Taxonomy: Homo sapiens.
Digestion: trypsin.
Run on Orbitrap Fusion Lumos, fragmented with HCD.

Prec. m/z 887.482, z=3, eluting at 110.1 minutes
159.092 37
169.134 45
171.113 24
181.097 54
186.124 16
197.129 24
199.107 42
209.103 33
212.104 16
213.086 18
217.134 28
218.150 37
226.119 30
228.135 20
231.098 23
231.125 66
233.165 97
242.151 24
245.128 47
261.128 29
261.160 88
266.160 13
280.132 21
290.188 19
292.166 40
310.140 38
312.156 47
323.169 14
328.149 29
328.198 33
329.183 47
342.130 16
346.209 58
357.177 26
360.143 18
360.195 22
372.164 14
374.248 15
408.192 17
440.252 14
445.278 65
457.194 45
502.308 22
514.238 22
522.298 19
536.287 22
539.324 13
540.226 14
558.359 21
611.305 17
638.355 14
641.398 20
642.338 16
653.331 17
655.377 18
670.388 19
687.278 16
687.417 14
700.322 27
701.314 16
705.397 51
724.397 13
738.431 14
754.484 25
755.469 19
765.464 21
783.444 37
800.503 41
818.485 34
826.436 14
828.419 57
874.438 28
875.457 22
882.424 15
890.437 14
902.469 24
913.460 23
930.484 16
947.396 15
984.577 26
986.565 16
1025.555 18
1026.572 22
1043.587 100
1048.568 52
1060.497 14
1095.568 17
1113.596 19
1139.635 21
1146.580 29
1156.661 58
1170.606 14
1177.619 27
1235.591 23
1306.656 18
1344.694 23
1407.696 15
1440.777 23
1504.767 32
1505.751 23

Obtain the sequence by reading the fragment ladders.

Precursor record: m/z 887.482 | charge 3+ | neutral mass 2659.424 Da.

Beginning at water plus a proton (19.018), read the y ions from the C-terminus:
y2 218.150: +199.132 = a gap that could be A + K
y3 346.209: +128.059 = Q
y4 445.278: +99.069 = V
y5 558.359: +113.081 = L/I
y6 705.397: +147.038 = M(+15.99)
y7 818.485: +113.088 = L/I
y9 1048.568: +230.083 = a gap that could be E + T
y10 1177.619: +129.051 = E
y11 1306.656: +129.037 = E
y12 1407.696: +101.040 = T
y13 1504.767: +97.071 = P
MH+ minus the last y ion: 1155.66 = an unread stretch

b series (read from the N-terminus; start 1.007, a proton):
b2 261.160: +260.153 = a gap that could be F + L/I
b3 374.248: +113.088 = L/I
b4 502.308: +128.060 = Q
b5 687.417: +185.109 = K(+57.02)
b6 800.503: +113.086 = L/I
b8 1043.587: +243.084 = a gap that could be D + Q, or E + N, or G + W
b9 1156.661: +113.074 = L/I

These steps get as far as [260.153 Da]LQK[Carbamidomethyl]L[243.084 Da]LPTEE[230.083 Da]LM[Oxidation]LVQ[199.132 Da], leaving the gaps open. Any L could be I.

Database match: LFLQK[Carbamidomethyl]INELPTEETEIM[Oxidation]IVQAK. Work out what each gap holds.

LF weighs 260.152, for the gap of 260.153.
NE weighs 243.086, for the gap of 243.084.
TE weighs 230.090, for the gap of 230.083.
AK weighs 199.132, for the gap of 199.132.
Total: 2659.414 Da calculated, 2659.424 Da from the precursor.

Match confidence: 90%
Assignments:
- 1043.587: b8+
- 233.165: a2+
- 261.160: b2+
- 445.278: y4+
- 1156.661: b9+
- 346.209: y3+
- 1048.568: y9+
- 705.397: y6+
- 329.183: y3-NH3+
- 457.194: internal PTEE
- 800.503: b6+
- 310.140: internal PTE-H2O
- 218.150: y2+
- 818.485: y7+
- 328.198: y3-H2O+
- 1504.767: y13+
- 328.149: internal PTE
- 1177.619: y10+
- 984.577: y9-CH4SO+
- 357.177: internal INE
- 754.484: y7-CH4SO+
- 913.460: b15-NH3++
- 360.195: internal M[Oxidation]IV
- 502.308: b4+
- 1026.572: b8-NH3+
- 1139.635: b9-NH3+
- 558.359: y5+
- 641.398: y6-CH4SO+
- 670.388: b5-NH3+
- 522.298: b8++
- 360.143: internal TEE
- 1306.656: y11+
- 930.484: y8-NH3+
- 342.130: internal TEE-H2O
- 374.248: b3+
- 1407.696: y12+
- 687.417: b5+